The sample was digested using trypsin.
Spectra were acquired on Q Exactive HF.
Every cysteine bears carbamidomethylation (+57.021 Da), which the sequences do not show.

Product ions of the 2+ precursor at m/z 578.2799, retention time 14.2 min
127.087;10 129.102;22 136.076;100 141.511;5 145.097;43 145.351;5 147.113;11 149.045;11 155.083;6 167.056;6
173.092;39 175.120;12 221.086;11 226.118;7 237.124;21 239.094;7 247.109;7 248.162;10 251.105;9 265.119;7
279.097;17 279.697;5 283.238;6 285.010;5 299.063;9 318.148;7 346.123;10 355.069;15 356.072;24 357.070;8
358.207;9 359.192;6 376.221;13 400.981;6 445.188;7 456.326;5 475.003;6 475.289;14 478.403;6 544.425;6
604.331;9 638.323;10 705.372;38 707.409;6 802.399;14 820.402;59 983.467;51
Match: ATYDTEVQTK [very high]
Theoretical neutral mass: 1154.5455 Da; Precursor error: -0.2 ppm; Intensity explained: 73%; Bond coverage: 8 of 9; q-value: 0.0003; Observed mass: 1154.545 Da; Order not shown by the fragments: A1-T2
What each peak is: 129.102 is y1-H2O | 136.076 is imm Y | 145.097 is a2 | 147.113 is y1 | 155.083 is b2-H2O | 173.092 is b2 | 237.124 is int TY-CO | 247.109 is int TY-H2O | 248.162 is y2 | 251.105 is int YD-CO | 265.119 is int TY | 279.097 is int YD | 318.148 is b3-H2O | 346.123 is int DTE | 358.207 is y3-H2O | 359.192 is y3-NH3 | 376.221 is y3 | 475.289 is y4 | 604.331 is y5 | 705.372 is y6 | 802.399 is y7-H2O | 820.402 is y7 | 983.467 is y8